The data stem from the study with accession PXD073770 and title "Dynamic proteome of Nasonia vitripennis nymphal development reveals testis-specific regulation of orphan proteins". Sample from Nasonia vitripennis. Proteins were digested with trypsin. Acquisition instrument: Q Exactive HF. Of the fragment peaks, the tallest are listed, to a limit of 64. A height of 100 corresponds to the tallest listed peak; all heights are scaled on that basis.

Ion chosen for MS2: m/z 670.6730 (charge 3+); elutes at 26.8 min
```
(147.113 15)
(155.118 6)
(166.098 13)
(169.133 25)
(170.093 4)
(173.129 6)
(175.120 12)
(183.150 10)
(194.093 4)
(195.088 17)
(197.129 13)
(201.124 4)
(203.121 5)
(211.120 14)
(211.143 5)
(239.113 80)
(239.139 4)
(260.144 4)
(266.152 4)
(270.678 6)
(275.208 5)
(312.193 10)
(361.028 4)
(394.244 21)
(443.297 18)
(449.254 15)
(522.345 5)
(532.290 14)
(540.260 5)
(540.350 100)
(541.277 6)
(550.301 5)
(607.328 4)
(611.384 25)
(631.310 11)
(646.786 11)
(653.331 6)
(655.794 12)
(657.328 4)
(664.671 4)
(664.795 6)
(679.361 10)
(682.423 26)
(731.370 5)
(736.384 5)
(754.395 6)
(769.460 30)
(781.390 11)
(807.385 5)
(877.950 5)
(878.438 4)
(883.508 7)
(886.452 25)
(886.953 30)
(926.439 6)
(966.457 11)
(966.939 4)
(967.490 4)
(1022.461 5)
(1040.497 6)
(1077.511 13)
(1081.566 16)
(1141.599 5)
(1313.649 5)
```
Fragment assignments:
  540.350 y5
  239.113 b2
  886.953 y18++ isotope
  769.460 y8
  682.423 y7
  886.452 y18++
  611.384 y6
  394.244 int PPAK
  443.297 y4
  449.254 b4
  147.113 y1
  532.290 b5-H2O
  211.120 a2
  655.794 b13-H2O++
  781.390 y16++
  631.310 int PITFGN(+0.98)
  679.361 b6-H2O
  312.193 int TPI
  183.150 int PI-CO
  883.508 y9
  754.395 b7
  1040.497 b10
  926.439 b9
  270.678 y5++
  664.795 b13++
  275.208 y2
  1141.599 y12
  211.143 int PI
  877.950 y18-NH3++
  736.384 b7-H2O
  1313.649 y14
  550.301 b5
  1022.461 b10-H2O
  657.328 y14++
  664.671 prec-H2O+++
  266.152 int APP
Sequence: HTPITFGN(+0.98)GNSNSAAPPAKK [98%]
Precursor error: +0.3 ppm
Explained intensity: 72%
Bonds covered: 16 of 19
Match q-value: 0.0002
Organism: Nasonia vitripennis
Observed mass: 2008.997 Da